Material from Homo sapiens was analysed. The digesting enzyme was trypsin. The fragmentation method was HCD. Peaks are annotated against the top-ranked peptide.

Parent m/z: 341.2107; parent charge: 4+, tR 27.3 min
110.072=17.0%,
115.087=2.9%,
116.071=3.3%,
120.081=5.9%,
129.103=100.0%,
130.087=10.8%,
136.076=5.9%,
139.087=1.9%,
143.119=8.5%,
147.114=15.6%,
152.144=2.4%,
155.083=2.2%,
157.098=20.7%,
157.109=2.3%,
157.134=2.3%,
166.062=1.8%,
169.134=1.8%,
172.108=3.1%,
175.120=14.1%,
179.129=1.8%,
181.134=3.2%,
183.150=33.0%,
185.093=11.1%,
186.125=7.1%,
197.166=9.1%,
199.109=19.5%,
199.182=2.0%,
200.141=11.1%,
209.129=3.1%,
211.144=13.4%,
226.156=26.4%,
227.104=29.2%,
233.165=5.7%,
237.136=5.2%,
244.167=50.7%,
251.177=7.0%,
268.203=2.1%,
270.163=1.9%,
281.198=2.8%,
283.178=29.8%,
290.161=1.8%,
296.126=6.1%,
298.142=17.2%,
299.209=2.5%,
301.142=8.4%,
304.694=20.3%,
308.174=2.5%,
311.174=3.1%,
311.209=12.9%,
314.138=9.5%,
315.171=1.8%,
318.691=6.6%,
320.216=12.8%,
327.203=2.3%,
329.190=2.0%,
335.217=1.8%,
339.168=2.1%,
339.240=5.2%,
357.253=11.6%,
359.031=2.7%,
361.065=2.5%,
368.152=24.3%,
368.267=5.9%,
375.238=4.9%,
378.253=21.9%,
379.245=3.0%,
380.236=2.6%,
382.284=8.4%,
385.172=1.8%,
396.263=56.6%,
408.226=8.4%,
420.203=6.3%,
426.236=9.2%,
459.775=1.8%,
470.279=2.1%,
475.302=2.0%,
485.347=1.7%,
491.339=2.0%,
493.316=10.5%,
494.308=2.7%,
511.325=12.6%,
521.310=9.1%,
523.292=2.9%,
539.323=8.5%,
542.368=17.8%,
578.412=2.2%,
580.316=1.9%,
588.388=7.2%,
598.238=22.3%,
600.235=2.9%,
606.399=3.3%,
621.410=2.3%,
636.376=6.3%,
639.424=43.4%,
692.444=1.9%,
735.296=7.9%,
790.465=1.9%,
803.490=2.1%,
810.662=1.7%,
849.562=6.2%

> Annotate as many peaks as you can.
147.114 -> y(1), 244.167 -> y(2), 357.253 -> y(3), 179.129 -> y(3)(2+), 485.347 -> y(4), 542.368 -> y(5), 639.424 -> y(6), 320.216 -> y(6)(2+), 849.562 -> y(8), 185.093 -> b(2), 314.138 -> b(3), 385.172 -> b(4), 129.103 -> y(1)-H2O, 130.087 -> y(1)-NH3, 226.156 -> y(2)-H2O, 339.240 -> y(3)-H2O, 296.126 -> b(3)-H2O, 157.098 -> a(2), 283.178 -> internal-PGK, 298.142 -> internal-PEA, 299.209 -> internal-GKL, 396.263 -> internal-LPGK, 426.236 -> internal-PEAK, 493.316 -> internal-PLPGK, 523.292 -> internal-PEAKP, 606.399 -> internal-PLPGKL, 636.376 -> internal-PEAKPL

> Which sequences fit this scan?
#1 SPEAKPLPGKLPK (0.99)